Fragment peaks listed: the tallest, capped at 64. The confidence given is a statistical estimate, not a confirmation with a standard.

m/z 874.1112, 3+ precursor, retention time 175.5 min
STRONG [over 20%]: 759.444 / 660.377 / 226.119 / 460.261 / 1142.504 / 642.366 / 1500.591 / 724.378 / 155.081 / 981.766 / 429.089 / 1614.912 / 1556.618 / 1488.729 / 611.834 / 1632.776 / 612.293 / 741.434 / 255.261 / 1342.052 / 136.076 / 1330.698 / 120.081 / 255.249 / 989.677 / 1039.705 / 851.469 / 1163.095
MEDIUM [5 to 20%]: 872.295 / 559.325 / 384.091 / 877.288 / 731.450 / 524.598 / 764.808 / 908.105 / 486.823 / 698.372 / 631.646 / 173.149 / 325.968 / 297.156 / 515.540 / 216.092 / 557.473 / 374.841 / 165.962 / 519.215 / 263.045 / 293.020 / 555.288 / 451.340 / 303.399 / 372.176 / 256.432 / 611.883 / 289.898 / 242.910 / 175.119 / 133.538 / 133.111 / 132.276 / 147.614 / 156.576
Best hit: (+229.16)-ETVTVLPGAAYFSSDESFAMIR [0.90]
Mods: a TMT 6/10/11-plex tag on the N-terminus | Monoisotopic mass: 2619.3093 Da | Intensity explained: 36% | Cleavages seen: 7 of 21 | Stretches of unproven order: E1-T2, L6-F12, S13-E16, S17-I21
Identified fragments:
mz,ion
175.119,y1
724.378,y6
1142.504,y10
460.261,b2
559.325,b3
660.377,b4
759.444,b5
642.366,b4-H2O
741.434,b5-H2O
731.450,a5
226.119,PGA internal
297.156,PGAA internal
120.081,immonium F
136.076,immonium Y

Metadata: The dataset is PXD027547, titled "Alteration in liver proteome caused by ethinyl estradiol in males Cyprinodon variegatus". Sample from Cyprinodon variegatus. The sample: run type: fraction series; material: liver; sex: male; TMT mix: 5 ethinyl estradiol 100 ng/L pools and 5 solvent control (DMSO) pools; time: 7 days exposure. Cleaved with trypsin. The instrument was LTQ Orbitrap Elite.